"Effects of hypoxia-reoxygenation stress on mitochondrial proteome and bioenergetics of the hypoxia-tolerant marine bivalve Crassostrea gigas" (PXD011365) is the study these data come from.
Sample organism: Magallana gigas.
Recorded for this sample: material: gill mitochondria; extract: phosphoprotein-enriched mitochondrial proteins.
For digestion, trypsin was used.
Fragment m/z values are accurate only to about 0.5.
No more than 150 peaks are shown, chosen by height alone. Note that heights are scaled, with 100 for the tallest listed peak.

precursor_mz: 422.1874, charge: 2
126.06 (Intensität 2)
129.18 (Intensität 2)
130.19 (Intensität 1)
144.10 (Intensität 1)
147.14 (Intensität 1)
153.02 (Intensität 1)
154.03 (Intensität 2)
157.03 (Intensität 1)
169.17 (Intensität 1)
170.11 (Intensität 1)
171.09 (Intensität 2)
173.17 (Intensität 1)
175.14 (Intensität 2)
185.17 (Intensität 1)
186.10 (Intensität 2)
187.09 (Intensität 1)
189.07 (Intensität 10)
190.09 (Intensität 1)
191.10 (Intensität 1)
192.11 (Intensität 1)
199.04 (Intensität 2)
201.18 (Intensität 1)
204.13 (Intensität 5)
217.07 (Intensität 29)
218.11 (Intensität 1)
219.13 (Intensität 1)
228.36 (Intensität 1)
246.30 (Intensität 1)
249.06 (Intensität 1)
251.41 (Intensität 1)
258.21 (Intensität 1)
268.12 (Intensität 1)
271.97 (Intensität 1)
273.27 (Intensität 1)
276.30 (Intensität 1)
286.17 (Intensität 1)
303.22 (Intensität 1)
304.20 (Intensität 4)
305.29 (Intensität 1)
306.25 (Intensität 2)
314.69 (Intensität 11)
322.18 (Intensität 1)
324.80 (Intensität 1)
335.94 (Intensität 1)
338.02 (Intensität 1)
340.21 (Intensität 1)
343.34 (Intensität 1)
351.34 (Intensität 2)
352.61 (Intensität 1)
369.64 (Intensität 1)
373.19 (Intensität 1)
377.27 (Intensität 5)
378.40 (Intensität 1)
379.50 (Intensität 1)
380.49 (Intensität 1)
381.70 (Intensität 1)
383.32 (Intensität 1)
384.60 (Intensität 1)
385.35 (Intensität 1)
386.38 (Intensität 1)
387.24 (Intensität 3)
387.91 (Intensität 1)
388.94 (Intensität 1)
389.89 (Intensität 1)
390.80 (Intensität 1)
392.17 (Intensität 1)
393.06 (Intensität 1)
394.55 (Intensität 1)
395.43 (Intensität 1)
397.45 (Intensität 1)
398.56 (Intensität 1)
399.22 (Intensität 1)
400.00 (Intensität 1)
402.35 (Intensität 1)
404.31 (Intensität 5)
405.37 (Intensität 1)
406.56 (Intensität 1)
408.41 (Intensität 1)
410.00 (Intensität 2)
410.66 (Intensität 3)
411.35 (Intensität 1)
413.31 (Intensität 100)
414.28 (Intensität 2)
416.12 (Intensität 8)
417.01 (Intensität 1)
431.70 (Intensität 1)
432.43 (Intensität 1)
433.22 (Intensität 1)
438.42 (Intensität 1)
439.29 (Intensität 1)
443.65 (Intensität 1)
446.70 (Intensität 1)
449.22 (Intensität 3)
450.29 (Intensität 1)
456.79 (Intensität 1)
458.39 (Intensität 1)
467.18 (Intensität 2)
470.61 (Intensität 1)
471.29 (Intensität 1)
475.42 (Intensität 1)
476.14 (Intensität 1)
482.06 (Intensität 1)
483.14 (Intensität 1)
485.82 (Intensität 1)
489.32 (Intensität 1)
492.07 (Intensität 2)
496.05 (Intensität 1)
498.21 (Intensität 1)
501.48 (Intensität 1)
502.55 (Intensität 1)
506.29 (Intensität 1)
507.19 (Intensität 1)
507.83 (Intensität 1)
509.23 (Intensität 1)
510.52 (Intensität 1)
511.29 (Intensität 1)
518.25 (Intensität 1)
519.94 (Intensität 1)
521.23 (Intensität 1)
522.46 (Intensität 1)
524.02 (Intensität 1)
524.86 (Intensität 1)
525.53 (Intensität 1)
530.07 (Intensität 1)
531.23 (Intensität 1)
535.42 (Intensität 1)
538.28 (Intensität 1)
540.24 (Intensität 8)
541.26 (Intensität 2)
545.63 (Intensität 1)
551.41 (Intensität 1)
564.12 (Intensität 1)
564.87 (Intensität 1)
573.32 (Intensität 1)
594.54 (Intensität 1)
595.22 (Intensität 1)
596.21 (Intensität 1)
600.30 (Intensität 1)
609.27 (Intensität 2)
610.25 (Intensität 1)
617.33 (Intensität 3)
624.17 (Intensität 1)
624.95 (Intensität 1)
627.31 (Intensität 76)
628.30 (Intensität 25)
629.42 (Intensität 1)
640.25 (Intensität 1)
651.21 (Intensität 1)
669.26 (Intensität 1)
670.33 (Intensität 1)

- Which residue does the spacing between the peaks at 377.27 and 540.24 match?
  A residue mass of 163.06, that of tyrosine (Y), matches the observed gap of 162.97.

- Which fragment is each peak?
  y1 at 175.14; y3 at 377.27; y4 at 540.24; y5 at 627.31; b2 at 217.07; b3 at 304.20; y5-H2O at 609.27; b4-H2O at 449.22; a2 at 189.07; prec-H2O^2 at 413.31; y3 M+1 at 378.40; b4-H2O M+1 at 450.29; y4 M+1 at 541.26; y5-H2O M+1 at 610.25; y5 M+1 at 628.30

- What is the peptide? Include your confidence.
  1. SESYAMR 99%

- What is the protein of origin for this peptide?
  Sema domain-containing protein (A0A8W8LTF4), residues 1698 to 1704; it is shared, with other genes numbering 1.

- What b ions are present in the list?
  b2 and b3.

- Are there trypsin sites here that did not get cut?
  There are none.

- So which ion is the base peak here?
  Ion prec-H2O^2 is the peak at m/z 413.31: the whole peptide after loss of water.